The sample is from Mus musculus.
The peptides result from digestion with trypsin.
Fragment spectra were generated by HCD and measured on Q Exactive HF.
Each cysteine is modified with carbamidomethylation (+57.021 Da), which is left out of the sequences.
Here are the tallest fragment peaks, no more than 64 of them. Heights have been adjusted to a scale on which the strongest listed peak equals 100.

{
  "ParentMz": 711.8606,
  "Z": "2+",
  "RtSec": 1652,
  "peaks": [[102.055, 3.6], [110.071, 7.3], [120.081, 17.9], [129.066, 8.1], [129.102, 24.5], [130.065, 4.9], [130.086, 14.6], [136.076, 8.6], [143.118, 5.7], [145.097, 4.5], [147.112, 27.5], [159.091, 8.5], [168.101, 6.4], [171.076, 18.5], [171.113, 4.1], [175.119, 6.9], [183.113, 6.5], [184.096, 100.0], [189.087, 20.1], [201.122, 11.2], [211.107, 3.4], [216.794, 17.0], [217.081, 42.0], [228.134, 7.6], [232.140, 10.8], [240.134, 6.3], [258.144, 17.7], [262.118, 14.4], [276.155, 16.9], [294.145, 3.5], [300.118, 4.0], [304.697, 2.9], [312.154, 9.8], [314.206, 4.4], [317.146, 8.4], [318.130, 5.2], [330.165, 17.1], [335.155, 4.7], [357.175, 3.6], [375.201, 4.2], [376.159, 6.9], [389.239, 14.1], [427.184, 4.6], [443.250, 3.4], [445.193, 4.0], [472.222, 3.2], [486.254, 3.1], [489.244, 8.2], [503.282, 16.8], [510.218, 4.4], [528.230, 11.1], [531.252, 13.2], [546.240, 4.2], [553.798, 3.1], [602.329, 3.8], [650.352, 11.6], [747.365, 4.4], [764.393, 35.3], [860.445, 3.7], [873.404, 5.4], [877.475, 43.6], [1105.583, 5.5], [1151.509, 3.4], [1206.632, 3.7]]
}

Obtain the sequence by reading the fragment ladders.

Precursor m/z = 711.8606, charge = 2+, neutral mass = 1421.707 Da.

y ions: C-terminus first, starting mass water plus a proton (19.018):
y1 147.112: +128.094 = K
y2 276.155: +129.043 = E
y3 389.239: +113.084 = L/I
y4 503.282: +114.043 = N
y5 650.352: +147.070 = F
y6 764.393: +114.041 = N
y7 877.475: +113.082 = L/I
y ion 1105.583: +228.108 = a gap consistent with D + L/I, or E + V, or M + P
y ion 1206.632: +101.049 = T
From the end of the y ladder to the whole peptide (MH+): 216.08 = a gap consistent with D + T, or E + S

Beginning at a proton (1.007), read the b ions from the N-terminus:
b2 217.081: +216.074 = a gap consistent with D + T, or E + S
b3 318.130: +101.049 = T
b ion 546.240: +228.110 = a gap consistent with D + L/I, or E + V, or M + P

The steps fix [gap 216.074]T[gap 228.110]LNFNLEK, where a mass stands for residues that they leave open. L stands for leucine or isoleucine, which have the same mass.

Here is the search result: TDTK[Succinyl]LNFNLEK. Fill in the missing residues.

TD weighs 216.075, for the gap of 216.074.
K[Succinyl] weighs 228.111, for the gap of 228.110.
Total: 1421.704 Da calculated, 1421.707 Da from the precursor.

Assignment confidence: very strong, 99%
Fragment matches: 102.055 (Imm-E), 120.081 (Imm-F), 129.102 (y1-H2O+), 130.086 (y1-NH3+), 147.112 (y1+), 189.087 (a2+), 217.081 (b2+), 228.134 (int. LN), 258.144 (y2-H2O+), 262.118 (int. NF), 276.155 (y2+), 300.118 (b3-H2O+), 318.130 (b3+), 330.165 (b5++), 357.175 (int. NLE), 375.201 (int. LNF), 376.159 (int. NFN), 389.239 (y3+), 427.184 (int. DTK[Succinyl]-H2O), 443.250 (int. TK[Succinyl]L), 445.193 (int. DTK[Succinyl]), 486.254 (y4-NH3+), 489.244 (int. LNFN), 503.282 (y4+), 528.230 (b4-H2O+), 546.240 (b4+), 650.352 (y5+), 747.365 (y6-NH3+), 764.393 (y6+), 860.445 (y7-NH3+), 877.475 (y7+), 1105.583 (y8+), 1206.632 (y9+)